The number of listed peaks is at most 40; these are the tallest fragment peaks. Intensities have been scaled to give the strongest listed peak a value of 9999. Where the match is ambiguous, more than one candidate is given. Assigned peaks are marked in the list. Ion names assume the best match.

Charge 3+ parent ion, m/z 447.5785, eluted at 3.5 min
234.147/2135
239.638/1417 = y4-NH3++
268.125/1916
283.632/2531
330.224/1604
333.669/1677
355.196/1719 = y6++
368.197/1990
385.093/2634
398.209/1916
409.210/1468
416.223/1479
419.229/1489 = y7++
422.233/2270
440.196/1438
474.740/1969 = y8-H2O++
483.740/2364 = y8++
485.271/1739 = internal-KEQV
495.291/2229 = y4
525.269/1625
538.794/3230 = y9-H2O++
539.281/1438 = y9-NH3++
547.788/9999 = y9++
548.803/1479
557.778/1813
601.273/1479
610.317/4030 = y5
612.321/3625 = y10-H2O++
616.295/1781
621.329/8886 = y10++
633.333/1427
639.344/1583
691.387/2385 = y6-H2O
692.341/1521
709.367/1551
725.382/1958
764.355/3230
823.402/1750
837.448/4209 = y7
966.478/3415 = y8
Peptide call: VFKEQVDKYGK 0.99
Modified residues: none | Molecular formula: C62H97N15O18 | Calculated monoisotopic mass: 1339.7136 Da | Precursor mass error: +0.1 ppm | Matched intensity: 55% | Cleavages seen: 7 of 10 | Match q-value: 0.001 | Protein match: Extracellular solute-binding protein family 1 (Cthe_1020, A3DE73) | Taxon: Acetivibrio thermocellus | Order not shown by the fragments: K8-K11

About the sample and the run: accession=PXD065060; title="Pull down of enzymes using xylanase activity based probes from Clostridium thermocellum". The sample analysed here came from Acetivibrio thermocellus DSM 2360. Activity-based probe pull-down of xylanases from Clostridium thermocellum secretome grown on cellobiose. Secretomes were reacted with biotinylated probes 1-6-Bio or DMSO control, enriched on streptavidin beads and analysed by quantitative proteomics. For digestion, trypsin was used. The mass spectrometer was timsTOF HT.